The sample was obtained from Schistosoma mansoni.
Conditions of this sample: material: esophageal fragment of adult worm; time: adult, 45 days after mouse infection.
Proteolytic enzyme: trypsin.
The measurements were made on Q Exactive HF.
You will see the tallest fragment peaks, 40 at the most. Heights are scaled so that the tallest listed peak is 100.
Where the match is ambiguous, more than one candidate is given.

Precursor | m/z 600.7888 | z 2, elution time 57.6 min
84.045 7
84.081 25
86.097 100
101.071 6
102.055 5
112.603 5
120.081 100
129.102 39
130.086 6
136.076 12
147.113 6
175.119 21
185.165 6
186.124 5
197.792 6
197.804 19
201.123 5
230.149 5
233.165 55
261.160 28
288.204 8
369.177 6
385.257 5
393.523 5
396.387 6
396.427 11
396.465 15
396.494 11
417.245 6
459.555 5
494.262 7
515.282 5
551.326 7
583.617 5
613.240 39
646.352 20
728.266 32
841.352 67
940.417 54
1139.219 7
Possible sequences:
1. FLVLDYC(+57.02)DR 99%
Molecular formula: C54H81N13O16S | Monoisotopic mass: 1199.5645 Da | Explained intensity: 65% | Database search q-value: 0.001 | Source protein: Putative guanine-nucleotide-exchange-factor (A0A5K4F5Z2)
Peaks accounted for:
86.097 → imm(L/I)
120.081 → imm(F)
136.076 → imm(Y)
175.119 → y1
233.165 → a2
261.160 → b2
613.240 → y4
728.266 → y5
841.352 → y6
940.417 → y7